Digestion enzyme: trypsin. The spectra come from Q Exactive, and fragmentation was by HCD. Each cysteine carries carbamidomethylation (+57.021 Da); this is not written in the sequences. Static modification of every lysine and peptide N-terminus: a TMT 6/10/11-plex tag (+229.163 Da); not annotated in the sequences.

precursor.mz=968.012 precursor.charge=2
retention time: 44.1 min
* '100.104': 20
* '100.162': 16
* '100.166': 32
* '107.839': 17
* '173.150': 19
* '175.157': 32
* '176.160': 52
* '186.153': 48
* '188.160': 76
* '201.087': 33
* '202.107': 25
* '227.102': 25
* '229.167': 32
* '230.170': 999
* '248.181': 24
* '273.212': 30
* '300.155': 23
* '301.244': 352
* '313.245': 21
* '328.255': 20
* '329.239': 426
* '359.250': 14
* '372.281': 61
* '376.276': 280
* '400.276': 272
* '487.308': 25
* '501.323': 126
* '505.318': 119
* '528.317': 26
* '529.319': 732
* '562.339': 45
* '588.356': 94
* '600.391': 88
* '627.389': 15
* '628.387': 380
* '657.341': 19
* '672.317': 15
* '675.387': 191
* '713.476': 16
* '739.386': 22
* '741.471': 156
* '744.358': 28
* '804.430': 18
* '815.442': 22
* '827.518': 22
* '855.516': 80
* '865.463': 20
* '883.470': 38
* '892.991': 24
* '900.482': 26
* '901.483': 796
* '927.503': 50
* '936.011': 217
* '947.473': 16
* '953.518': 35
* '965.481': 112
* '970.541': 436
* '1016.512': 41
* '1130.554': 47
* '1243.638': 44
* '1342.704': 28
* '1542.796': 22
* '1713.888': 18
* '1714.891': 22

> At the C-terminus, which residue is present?
Lysine [K].

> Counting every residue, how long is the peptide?
The peptide has 13 residues.

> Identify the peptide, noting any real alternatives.
VAEVLNDPESM[+15.9949]EK (99%)

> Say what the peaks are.
y1+ +K at 376.276 | y2+ +E at 505.318 | y4+ +SM[+15.9949] at 739.386 | y6+ +PE at 965.481 | b1+ +V at 329.239 | b2+ +A at 400.276 | b3+ +E at 529.319 | b4+ +V at 628.387 | b5+ +L at 741.471 | b6+ +N at 855.516 | b7+ +D at 970.541 | y1-NH3+ at 359.250 | y2-H2O+ at 487.308 | y3-CH4SO+ at 588.356 | y4-CH4SO+ at 675.387 | y5-CH4SO+ at 804.430 | y6-CH4SO+ at 901.483 | y6-H2O+ at 947.473 | y7-CH4SO+ at 1016.512 | y8-CH4SO+ at 1130.554 | y9-CH4SO+ at 1243.638 | y10-CH4SO+ at 1342.704 | b7-NH3+ at 953.518 | a1+ at 301.244 | a2+ at 372.281 | a3+ at 501.323 | a4+ at 600.391 | a5+ at 713.476 | a6+ at 827.518 | p-CH4SO++ at 936.011 | internal AE at 201.087 | internal PE at 227.102 | internal AEV at 300.155 | whole tag at 230.170

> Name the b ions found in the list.
b1, b2, b3, b4, b5, b6 and b7.

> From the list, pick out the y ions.
y1, y2, y4 and y6.

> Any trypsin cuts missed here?
There are none.